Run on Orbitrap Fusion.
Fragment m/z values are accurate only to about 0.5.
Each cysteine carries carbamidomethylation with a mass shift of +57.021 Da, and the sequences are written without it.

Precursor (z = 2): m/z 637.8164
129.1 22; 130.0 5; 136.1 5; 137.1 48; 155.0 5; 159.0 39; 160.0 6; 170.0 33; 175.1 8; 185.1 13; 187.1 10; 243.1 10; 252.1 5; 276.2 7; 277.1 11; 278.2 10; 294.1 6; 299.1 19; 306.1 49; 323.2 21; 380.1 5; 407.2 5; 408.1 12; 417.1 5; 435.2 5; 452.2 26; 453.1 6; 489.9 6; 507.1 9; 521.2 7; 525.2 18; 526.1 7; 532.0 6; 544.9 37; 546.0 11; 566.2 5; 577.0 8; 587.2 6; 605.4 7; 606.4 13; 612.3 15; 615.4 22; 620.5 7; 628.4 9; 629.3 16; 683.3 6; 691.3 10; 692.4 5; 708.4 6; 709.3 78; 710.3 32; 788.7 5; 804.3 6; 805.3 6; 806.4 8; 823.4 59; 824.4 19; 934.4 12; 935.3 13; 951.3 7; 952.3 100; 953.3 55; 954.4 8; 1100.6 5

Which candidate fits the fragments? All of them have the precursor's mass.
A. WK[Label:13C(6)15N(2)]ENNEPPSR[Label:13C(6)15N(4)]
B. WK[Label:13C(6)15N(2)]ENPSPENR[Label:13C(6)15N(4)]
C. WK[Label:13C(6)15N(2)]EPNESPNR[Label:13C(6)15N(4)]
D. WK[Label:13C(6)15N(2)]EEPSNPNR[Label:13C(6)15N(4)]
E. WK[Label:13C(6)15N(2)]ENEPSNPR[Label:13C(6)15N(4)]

B.

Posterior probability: 99%
Interpreted peaks:
- y1+, 185.1
- y2+, 299.1
- b2-NH3+, 306.1
- b2+, 323.2
- b3-NH3+, 435.2
- b3+, 452.2
- b3+ M+1, 453.1
- y4-H2O+, 507.1
- y4+, 525.2
- y4+ M+1, 526.1
- y9++, 544.9
- b4+, 566.2
- y5+, 612.3
- y6-H2O+, 691.3
- y6+, 709.3
- y6+ M+1, 710.3
- y7-H2O+, 805.3
- y7-NH3+, 806.4
- y7+, 823.4
- y7+ M+1, 824.4
- y8-H2O+, 934.4
- y8-NH3+, 935.3
- y8+, 952.3
- y8+ M+1, 953.3